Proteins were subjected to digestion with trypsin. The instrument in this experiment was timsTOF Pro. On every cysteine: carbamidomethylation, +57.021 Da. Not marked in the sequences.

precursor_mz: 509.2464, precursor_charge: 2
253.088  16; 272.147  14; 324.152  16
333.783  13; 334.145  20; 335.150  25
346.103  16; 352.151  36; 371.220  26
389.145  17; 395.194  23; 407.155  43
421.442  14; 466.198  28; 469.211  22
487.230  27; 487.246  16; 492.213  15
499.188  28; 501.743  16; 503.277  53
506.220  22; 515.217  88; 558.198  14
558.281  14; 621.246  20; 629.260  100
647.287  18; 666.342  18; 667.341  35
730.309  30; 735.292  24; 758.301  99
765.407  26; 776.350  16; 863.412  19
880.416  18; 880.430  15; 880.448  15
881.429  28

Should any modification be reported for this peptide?
None.

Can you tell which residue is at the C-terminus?
Residue: lysine (K).

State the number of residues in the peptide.
8 residues long.

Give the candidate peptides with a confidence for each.
HDVYNELK
How sure: 99%
Not ruled out: n/a

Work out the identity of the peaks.
mz,ion
253.088,b2
334.145,b3-H2O
352.151,b3
371.220,y3-H2O
503.277,y4
506.220,int. VYNE
515.217,b4
629.260,b5
666.342,y5
730.309,a6
758.301,b6
765.407,y6
863.412,y7-NH3
880.448,y7